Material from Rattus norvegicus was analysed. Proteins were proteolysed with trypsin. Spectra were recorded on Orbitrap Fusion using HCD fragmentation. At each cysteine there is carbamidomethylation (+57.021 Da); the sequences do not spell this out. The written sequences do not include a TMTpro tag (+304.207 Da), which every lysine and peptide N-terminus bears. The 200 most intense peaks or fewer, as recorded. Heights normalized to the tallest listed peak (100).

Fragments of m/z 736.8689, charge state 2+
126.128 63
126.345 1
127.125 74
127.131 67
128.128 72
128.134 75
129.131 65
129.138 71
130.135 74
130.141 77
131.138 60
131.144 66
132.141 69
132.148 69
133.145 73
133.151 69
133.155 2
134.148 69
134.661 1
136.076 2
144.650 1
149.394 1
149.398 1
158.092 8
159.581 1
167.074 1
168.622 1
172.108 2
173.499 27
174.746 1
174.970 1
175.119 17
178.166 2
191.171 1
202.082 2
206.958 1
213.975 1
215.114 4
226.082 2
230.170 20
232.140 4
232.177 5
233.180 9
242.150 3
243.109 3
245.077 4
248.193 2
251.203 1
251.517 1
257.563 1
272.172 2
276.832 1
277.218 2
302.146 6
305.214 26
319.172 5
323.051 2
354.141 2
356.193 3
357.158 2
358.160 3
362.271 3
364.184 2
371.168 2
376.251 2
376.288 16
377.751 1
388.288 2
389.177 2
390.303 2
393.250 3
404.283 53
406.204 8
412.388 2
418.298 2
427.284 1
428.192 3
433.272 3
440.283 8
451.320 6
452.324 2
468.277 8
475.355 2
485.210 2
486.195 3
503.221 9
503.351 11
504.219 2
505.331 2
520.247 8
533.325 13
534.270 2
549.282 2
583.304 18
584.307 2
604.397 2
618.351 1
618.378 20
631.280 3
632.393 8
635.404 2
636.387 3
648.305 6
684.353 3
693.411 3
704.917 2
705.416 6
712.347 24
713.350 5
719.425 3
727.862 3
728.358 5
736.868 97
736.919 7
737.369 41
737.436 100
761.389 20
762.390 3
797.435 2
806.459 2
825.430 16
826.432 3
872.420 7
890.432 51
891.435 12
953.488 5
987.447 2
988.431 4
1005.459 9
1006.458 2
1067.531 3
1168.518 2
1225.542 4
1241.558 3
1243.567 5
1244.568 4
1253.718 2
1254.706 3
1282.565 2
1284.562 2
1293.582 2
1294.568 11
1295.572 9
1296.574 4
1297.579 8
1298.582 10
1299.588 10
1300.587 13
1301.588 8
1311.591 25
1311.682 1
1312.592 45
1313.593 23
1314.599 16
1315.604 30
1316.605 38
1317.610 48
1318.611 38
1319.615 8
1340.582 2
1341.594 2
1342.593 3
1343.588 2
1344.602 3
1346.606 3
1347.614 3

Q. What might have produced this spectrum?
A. YDELQNSSGR (99%)

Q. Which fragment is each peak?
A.
126.13: reporter ion
127.13: reporter ion
127.13: reporter ion
128.13: reporter ion
128.13: reporter ion
129.13: reporter ion
129.14: reporter ion
130.14: reporter ion
130.14: reporter ion
131.14: reporter ion
131.14: reporter ion
132.14: reporter ion
132.15: reporter ion
133.15: reporter ion
133.15: reporter ion
133.16: reporter ion
134.15: reporter ion
136.08: Imm-Y
158.09: y1-NH3
175.12: y1
215.11: y2-NH3
232.14: y2
302.15: y3-NH3
305.21: intact tag
319.17: y3
356.19: int LQN
358.16: int DEL
389.18: y4-NH3
406.20: y4
440.28: a1
468.28: b1
503.22: y5-NH3
504.22: y5-NH3 13C
520.25: y5
583.30: b2
584.31: b2 13C
631.28: y6-NH3
648.31: y6
684.35: a3
712.35: b3
713.35: b3 13C
727.86: precursor-H2O++
728.36: precursor-NH3++
736.87: precursor++
737.37: precursor++ 13C
761.39: y7
762.39: y7 13C
797.44: a4
825.43: b4
826.43: b4 13C
872.42: y8-H2O
890.43: y8
891.44: y8 13C
953.49: b5
987.45: y9-H2O
988.43: y9-NH3
1005.46: y9
1006.46: y9 13C
1067.53: b6